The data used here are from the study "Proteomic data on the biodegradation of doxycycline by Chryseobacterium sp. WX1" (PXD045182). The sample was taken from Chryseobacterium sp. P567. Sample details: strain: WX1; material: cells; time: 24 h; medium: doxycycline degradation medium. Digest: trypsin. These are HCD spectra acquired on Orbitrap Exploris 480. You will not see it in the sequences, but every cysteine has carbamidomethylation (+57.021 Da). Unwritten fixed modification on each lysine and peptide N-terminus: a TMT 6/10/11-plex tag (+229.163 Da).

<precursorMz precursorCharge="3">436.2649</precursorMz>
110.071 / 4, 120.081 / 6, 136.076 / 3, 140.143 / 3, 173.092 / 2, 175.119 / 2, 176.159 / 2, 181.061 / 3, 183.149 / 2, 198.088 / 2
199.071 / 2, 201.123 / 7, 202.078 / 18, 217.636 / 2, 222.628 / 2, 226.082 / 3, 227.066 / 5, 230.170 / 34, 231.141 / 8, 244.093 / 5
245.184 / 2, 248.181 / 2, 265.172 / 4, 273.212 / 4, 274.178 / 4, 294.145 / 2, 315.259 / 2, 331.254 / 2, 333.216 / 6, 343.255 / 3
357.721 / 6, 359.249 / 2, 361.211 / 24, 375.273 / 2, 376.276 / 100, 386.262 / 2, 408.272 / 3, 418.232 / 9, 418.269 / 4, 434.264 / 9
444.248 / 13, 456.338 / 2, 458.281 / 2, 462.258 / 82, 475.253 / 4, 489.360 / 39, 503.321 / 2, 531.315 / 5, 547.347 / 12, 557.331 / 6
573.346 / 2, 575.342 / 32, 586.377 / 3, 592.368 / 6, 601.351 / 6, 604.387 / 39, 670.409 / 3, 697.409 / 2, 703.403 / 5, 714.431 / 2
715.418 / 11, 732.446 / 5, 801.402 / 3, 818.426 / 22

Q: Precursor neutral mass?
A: Neutral mass = 3 × (m/z − 1.00728) = 1305.773 Da.

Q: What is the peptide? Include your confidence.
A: MTIQDLK - 98%

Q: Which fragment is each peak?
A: whole tag at 230.170, QD internal at 244.093, y2(2+) at 245.184, a1 at 333.216, y4-H2O(2+) at 357.721, y1-NH3 at 359.249, b1 at 361.211, y1 at 376.276, a2 at 434.264, b2-H2O at 444.248, b2 at 462.258, y2 at 489.360, a3 at 547.347, b3-H2O at 557.331, b3 at 575.342, y3-H2O at 586.377, y3 at 604.387, b4 at 703.403, y4-H2O at 714.431, y4-NH3 at 715.418, y4 at 732.446, b5-NH3 at 801.402, b5 at 818.426

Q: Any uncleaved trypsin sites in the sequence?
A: No missed sites.

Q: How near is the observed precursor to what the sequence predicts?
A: The calculated value is m/z 436.2650, and the resulting error is -0.3 ppm.

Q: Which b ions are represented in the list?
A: b1, b2, b3, b4 and b5.